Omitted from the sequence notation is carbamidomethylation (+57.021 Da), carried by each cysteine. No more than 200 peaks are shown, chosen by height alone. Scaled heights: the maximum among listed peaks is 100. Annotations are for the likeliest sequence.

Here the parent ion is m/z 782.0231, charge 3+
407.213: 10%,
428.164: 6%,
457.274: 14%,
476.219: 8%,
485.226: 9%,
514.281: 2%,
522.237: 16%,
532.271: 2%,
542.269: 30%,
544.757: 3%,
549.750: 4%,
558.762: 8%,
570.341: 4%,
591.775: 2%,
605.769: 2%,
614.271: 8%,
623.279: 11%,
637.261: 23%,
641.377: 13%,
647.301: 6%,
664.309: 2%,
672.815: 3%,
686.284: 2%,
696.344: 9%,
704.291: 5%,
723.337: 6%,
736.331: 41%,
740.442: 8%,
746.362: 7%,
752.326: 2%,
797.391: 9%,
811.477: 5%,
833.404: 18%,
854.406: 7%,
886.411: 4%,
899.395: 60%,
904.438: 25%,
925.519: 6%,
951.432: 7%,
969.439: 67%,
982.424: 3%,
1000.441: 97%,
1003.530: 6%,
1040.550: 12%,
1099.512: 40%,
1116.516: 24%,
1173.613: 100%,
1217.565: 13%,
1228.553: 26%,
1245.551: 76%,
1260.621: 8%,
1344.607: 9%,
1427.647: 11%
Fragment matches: b10-H2O++ 476.22, b10++ 485.23, y4+ 522.24, b5+ 542.27, b11-H2O++ 549.75, b11++ 558.76, b12-H2O++ 614.27, b12++ 623.28, y5+ 637.26, b13++ 672.82, b7+ 696.34, b14++ 723.34, y6+ 736.33, b8+ 797.39, b9+ 854.41, y7+ 899.40, b10-H2O+ 951.43, b10+ 969.44, y8-H2O+ 982.42, y8+ 1000.44, y9+ 1099.51, b11+ 1116.52, a12+ 1217.57, y10+ 1228.55, b12+ 1245.55, b14-H2O+ 1427.65
Interpretation: RPSSNPGTGDFEVTYVDDTMR
ID confidence: 0.99
Intensity explained: 68%

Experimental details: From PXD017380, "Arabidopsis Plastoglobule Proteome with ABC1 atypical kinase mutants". Sample species: Arabidopsis thaliana. The digest was prepared with trypsin. Instrument = Q Exactive.